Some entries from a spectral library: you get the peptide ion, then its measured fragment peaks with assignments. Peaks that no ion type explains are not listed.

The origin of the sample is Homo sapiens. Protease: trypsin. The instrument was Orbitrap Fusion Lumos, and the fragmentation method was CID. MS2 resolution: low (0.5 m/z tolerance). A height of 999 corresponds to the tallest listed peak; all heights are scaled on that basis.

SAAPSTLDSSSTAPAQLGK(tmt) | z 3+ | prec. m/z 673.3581
376.2 Th, 102 [y1]
422.0 Th, 562 [y6^2]
433.3 Th, 999 [y2]
434.3 Th, 231 [y2 M+1]
457.5 Th, 149 [y7^2]
507.9 Th, 38 [y8^2]
546.3 Th, 205 [y3]
547.3 Th, 89 [y3 M+1]
551.5 Th, 64 [y9^2]
628.3 Th, 91 [b7]
637.6 Th, 55 [b14^2]
696.0 Th, 66 [y12^2]
736.8 Th, 46 [b16^2]
793.6 Th, 936 [b17^2]
794.4 Th, 290 [y14-17^2 or y14-18^2]
842.5 Th, 89 [y6]
895.4 Th, 189 [y16^2 or y7-18]
1105.5 Th, 43 [b12]
1106.5 Th, 38 [b12 M+1]
1158.6 Th, 51 [b13-18]
1159.6 Th, 38 [b13-18 M+1]
1176.6 Th, 167 [b13]
Est. probability: 0.99

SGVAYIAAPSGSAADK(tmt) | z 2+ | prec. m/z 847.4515
376.3 Th, 39 [y1]
460.2 Th, 31 [b5-18]
478.2 Th, 30 [b5]
563.3 Th, 39 [a6]
573.3 Th, 32 [b6-18]
591.3 Th, 80 [b6]
616.3 Th, 21 [y4-17]
633.4 Th, 22 [y4]
634.3 Th, 32 [a7]
644.3 Th, 65 [b7-18]
662.4 Th, 107 [b7]
705.4 Th, 70 [a8]
715.4 Th, 217 [b8-18]
716.3 Th, 27 [b8-18 M+1]
733.4 Th, 342 [b8]
734.4 Th, 44 [b8 M+1]
777.5 Th, 24 [y6]
830.4 Th, 16 [b9]
864.5 Th, 24 [y7]
917.5 Th, 19 [b10]
943.5 Th, 24 [y8-18]
961.6 Th, 999 [y8]
962.5 Th, 84 [y8 M+1]
1032.6 Th, 250 [y9]
1103.6 Th, 237 [y10]
1104.7 Th, 29 [y10 M+1]
1203.7 Th, 14 [b14]
1216.8 Th, 55 [y11]
1379.8 Th, 14 [y12]
Est. probability: 0.99

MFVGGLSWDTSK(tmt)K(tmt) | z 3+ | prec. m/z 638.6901
251.0 Th, 85 [a2]
279.0 Th, 135 [b2]
376.2 Th, 235 [y1]
461.4 Th, 137 [y4^2]
518.8 Th, 236 [y5^2]
546.0 Th, 481 [y11^3]
595.1 Th, 154 [y12^3]
605.2 Th, 110 [b6]
611.7 Th, 279 [y6^2]
632.6 Th, 80 [precursor-18^3]
655.4 Th, 543 [y7^2]
711.9 Th, 77 [y8^2]
740.4 Th, 224 [y9^2]
769.0 Th, 999 [y10^2]
818.6 Th, 703 [y11^2]
892.1 Th, 122 [y12^2]
Est. probability: 0.99

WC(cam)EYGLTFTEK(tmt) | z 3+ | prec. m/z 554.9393
303.7 Th, 101 [y3^2]
376.2 Th, 325 [y1]
418.8 Th, 49 [y5-18^2]
427.9 Th, 274 [y5^2]
455.9 Th, 48 [b7^2]
476.1 Th, 32 [b3]
505.3 Th, 282 [y2]
506.3 Th, 100 [y2 M+1]
520.5 Th, 304 [b8-18^2]
529.5 Th, 88 [b8^2]
549.2 Th, 999 [precursor-18^3]
580.0 Th, 307 [b9^2]
606.3 Th, 148 [y3]
607.3 Th, 78 [y3 M+1]
635.4 Th, 251 [b10-18^2]
644.6 Th, 124 [b10^2]
809.3 Th, 156 [b6]
910.3 Th, 51 [b7]
Est. probability: 0.99

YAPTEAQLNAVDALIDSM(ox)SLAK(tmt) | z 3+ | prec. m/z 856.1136
376.2 Th, 728 [y1]
429.3 Th, 159 [y2-18]
447.3 Th, 999 [y2]
560.3 Th, 250 [y3]
647.3 Th, 339 [y4]
673.0 Th, 191 [b13^2]
729.4 Th, 188 [b14^2]
786.0 Th, 198 [b15^2]
794.4 Th, 246 [y5]
795.5 Th, 149 [y5 M+1]
838.0 Th, 171 [y14-18^2]
847.2 Th, 276 [y14^2]
874.4 Th, 235 [b8]
951.4 Th, 179 [b18-18^2]
960.4 Th, 269 [b18^2]
988.5 Th, 164 [b9]
996.6 Th, 281 [y7]
1004.1 Th, 161 [b19^2]
1051.6 Th, 657 [b20-18^2]
1060.6 Th, 374 [b20^2]
1087.2 Th, 184 [b21-18^2]
1096.1 Th, 735 [b21^2]
1109.6 Th, 152 [y8]
1158.6 Th, 297 [b11]
1159.7 Th, 139 [b11 M+1]
1344.6 Th, 245 [b13]
1457.7 Th, 284 [b14]
1570.8 Th, 178 [b15]
Est. probability: 0.99

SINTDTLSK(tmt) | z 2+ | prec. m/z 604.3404
376.3 Th, 427 [y1]
416.3 Th, 39 [b4]
463.3 Th, 999 [y2]
464.2 Th, 113 [y2 M+1]
495.3 Th, 106 [y7-18^2]
504.4 Th, 268 [y7^2]
513.2 Th, 48 [b5-18]
531.3 Th, 168 [b5]
576.4 Th, 230 [y3]
577.4 Th, 86 [y3 M+1]
595.5 Th, 729 [precursor-18^2]
614.3 Th, 46 [b6-18]
632.3 Th, 120 [b6]
677.5 Th, 242 [y4]
678.4 Th, 40 [y4 M+1]
727.4 Th, 294 [b7-18]
745.4 Th, 285 [b7]
746.4 Th, 42 [b7 M+1]
792.5 Th, 118 [y5]
814.4 Th, 92 [b8-18]
832.5 Th, 158 [b8]
893.6 Th, 96 [y6]
1007.7 Th, 68 [y7]
Est. probability: 0.99